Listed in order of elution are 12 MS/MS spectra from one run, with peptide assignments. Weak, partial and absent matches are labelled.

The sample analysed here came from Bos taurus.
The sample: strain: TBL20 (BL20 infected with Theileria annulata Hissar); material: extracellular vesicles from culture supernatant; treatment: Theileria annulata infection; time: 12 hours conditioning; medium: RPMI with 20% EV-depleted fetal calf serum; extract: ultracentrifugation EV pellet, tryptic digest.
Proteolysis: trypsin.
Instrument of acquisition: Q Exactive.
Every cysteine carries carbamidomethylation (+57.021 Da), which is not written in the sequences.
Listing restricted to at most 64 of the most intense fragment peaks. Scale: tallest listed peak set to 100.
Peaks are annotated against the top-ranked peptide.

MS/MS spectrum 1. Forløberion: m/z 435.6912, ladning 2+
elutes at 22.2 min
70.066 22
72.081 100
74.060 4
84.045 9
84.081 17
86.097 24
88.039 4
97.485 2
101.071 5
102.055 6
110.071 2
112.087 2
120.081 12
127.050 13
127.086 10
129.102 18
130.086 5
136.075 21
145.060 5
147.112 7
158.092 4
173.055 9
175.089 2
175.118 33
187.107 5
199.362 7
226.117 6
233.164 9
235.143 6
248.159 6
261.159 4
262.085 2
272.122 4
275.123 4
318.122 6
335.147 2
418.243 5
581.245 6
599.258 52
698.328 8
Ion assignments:
- y1, 175.118
- y2, 335.147
- y4, 599.258
- y5, 698.328
- b2, 173.055
- b3, 272.122
- y1-NH3, 158.092
- y2-NH3, 318.122
- y4-H2O, 581.245
- a2, 145.060
- internal TC, 262.085
- V immonium, 72.081
- T immonium, 74.060
- D immonium, 88.039
- R-NH3 immonium, 112.087
- Y immonium, 136.075
Best hit: GDVYTCR (90%)
Precursor mass error: -2.6 ppm; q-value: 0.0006; Precursor neutral mass: 869.368 Da

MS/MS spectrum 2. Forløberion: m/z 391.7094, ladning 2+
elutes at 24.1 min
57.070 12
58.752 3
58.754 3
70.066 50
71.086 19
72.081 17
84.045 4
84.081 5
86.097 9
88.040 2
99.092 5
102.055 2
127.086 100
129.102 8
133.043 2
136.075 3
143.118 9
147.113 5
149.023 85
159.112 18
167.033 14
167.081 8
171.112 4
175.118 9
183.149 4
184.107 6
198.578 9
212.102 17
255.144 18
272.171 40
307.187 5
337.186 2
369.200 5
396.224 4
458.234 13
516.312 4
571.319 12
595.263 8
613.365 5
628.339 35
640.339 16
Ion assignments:
- y1, 175.118
- y2, 272.171
- y4, 458.234
- y5, 571.319
- b3, 212.102
- b5, 396.224
- y2-NH3, 255.144
- a3, 184.107
- P immonium, 70.066
- L/I immonium, 86.097
- D immonium, 88.040
Best hit: GGPLADPR (95%)
Precursor mass error: -5.1 ppm; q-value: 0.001; Precursor neutral mass: 781.404 Da

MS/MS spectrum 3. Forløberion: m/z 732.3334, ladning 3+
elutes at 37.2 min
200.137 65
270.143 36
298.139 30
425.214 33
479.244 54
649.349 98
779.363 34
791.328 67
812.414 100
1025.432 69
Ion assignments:
- y5, 479.244
- y7, 649.349
- y8, 812.414
- b4, 425.214
- b7, 779.363
- b9, 1025.432
- b3-H2O, 270.143
Best hit: VSTHPQEMDAGTEYGLGSSTK (90%)
Precursor mass error: -2.9 ppm; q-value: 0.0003; Precursor neutral mass: 2193.978 Da

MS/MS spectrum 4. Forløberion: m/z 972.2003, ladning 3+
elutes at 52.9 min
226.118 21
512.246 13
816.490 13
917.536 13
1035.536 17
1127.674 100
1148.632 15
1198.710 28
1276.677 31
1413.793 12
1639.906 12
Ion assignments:
- y7, 816.490
- y8, 917.536
- y10, 1127.674
- y11, 1198.710
- y13, 1413.793
- b9, 1035.536
- b10, 1148.632
- b12, 1276.677
- internal PQ, 226.118
- internal PQSQA, 512.246
Best hit: IKEEHEVAVLGAPQSQAPLTTTVINIR (45%) or LKEEHEVAVLGAPQSQAPLTTTVINIR (45%)
These differ only by I and L, which have the same mass.
Precursor neutral mass: 2913.579 Da

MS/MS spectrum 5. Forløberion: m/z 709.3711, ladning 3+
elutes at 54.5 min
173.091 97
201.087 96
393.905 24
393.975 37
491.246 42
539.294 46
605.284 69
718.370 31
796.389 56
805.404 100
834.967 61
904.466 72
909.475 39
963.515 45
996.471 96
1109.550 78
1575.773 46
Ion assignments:
- y5, 491.246
- y6, 605.284
- y7, 718.370
- y8, 805.404
- y9, 904.466
- y16 2+, 834.967
- y19 2+, 963.515
- b2, 201.087
- b10, 996.471
- b11, 1109.550
- a2, 173.091
Best hit: AEAADLRPGDIIVSINGESAK (90%)
Precursor mass error: -4.7 ppm; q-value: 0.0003; Precursor neutral mass: 2125.091 Da

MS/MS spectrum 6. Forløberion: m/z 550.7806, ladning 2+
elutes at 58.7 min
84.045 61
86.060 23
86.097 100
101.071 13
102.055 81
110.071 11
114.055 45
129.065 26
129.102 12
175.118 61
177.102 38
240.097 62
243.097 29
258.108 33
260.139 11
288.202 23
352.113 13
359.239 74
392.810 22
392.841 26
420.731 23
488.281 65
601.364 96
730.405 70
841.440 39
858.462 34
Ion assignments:
- y1, 175.118
- y2, 288.202
- y3, 359.239
- y4, 488.281
- y5, 601.364
- y6, 730.405
- y7, 858.462
- b1, 114.055
- b2, 243.097
- y7-NH3, 841.440
- y7-H2O 2+, 420.731
- a1, 86.060
- internal EQ-H2O, 240.097
- internal EQ, 258.108
- E-H2O immonium, 84.045
- L/I immonium, 86.097
- Q immonium, 101.071
- E immonium, 102.055
Best hit: (ac)-AEQELEALR (99%)
Precursor mass error: -3.9 ppm; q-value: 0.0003; Precursor neutral mass: 1099.547 Da

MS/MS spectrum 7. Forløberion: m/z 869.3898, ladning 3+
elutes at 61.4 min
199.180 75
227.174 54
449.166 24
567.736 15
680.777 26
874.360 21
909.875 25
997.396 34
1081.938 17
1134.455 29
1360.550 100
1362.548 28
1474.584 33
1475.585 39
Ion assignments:
- y8, 997.396
- y9, 1134.455
- y9 2+, 567.736
- y11, 1360.550
- y11 2+, 680.777
- y12, 1474.584
- y14 2+, 874.360
- y15 2+, 909.875
- b2, 227.174
- a2, 199.180
- internal FADD, 449.166
- y12 13C, 1475.585
Best hit: ILFADDIACINPEHCMQVCGSR (90%)
Precursor mass error: -2.7 ppm; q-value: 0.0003; Precursor neutral mass: 2605.148 Da

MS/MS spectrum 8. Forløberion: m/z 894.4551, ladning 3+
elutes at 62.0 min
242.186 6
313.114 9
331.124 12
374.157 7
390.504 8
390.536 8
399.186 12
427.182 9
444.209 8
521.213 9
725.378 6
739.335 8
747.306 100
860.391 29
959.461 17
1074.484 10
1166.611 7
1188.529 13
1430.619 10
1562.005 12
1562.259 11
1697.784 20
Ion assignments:
- y4, 521.213
- y6, 747.306
- y6 2+, 374.157
- y7, 860.391
- y8, 959.461
- y9, 1074.484
- y10, 1188.529
- y13, 1430.619
- y16, 1697.784
- b3, 331.124
- b4, 444.209
- b3-H2O, 313.114
- b4-NH3, 427.182
- b7-H2O, 725.378
- internal LK, 242.186
Best hit: QSDILSVLKPAVGNANDVIPECADR (90%)
Precursor mass error: -2.1 ppm; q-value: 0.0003; Precursor neutral mass: 2680.343 Da

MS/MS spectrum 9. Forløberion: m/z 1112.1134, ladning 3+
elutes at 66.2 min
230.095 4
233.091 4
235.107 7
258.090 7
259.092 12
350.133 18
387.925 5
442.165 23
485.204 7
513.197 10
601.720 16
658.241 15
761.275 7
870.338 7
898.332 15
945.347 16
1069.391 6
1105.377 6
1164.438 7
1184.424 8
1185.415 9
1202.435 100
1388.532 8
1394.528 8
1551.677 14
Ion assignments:
- y4, 442.165
- y6, 658.241
- y9, 945.347
- y10, 1105.377
- y11, 1202.435
- y11 2+, 601.720
- y13, 1388.532
- b2, 235.107
- b3, 350.133
- b4, 513.197
- b9, 1164.438
- y11-H2O, 1184.424
- y11-NH3, 1185.415
- b11-H2O, 1394.528
- a4, 485.204
- internal PC-CO, 230.095
- internal PC, 258.090
- internal EE, 259.092
Best hit: AYDYYETEEFTIEEYSVPCSAESEHGND (90%)
Precursor mass error: +2.8 ppm; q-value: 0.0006; Precursor neutral mass: 3333.318 Da

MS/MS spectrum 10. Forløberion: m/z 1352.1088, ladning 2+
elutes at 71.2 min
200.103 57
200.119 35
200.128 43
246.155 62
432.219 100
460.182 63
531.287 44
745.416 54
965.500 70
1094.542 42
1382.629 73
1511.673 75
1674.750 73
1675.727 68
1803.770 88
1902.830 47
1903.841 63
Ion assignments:
- y2, 246.155
- y4, 432.219
- y5, 531.287
- y7, 745.416
- y9, 965.500
- y10, 1094.542
- y12, 1382.629
- y13, 1511.673
- y14, 1674.750
- y15, 1803.770
- y16, 1902.830
- internal WGTD, 460.182
- y16 13C, 1903.841
Best hit: EIWGTDVVEYECQEGYTLVGEAR (99%)
Precursor mass error: -5.2 ppm; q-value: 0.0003; Precursor neutral mass: 2702.203 Da

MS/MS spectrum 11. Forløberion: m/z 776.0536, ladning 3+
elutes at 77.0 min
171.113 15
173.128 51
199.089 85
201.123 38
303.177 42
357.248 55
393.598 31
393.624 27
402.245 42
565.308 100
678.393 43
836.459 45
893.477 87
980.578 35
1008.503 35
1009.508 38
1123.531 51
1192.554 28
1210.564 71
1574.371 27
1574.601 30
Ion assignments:
- y3, 303.177
- y4, 402.245
- y5, 565.308
- y6, 678.393
- y8, 836.459
- y9, 893.477
- y10, 1008.503
- y11, 1123.531
- y12, 1210.564
- b2, 171.113
- y12-H2O, 1192.554
- internal LS-CO, 173.128
- internal LS, 201.123
- y10 13C, 1009.508
Best hit: GLQDFDTLLLSDDGGTLYVGAR (90%)
Precursor mass error: -4.2 ppm; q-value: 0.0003; Precursor neutral mass: 2325.139 Da

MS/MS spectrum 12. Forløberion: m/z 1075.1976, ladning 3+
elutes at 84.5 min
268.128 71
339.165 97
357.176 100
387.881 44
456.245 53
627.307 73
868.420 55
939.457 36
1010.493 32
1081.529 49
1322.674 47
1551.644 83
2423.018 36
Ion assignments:
- y7, 868.420
- y8, 939.457
- y9, 1010.493
- y10, 1081.529
- y12, 1322.674
- b4, 357.176
- b5, 456.245
- b7, 627.307
- b3-H2O, 268.128
- b4-H2O, 339.165
Best hit: (ac)-AATAVNGVAGTSSSGSAAASGAILQAAAGMYEQLK (60%) or anything else (40%)
Precursor neutral mass: 3222.571 Da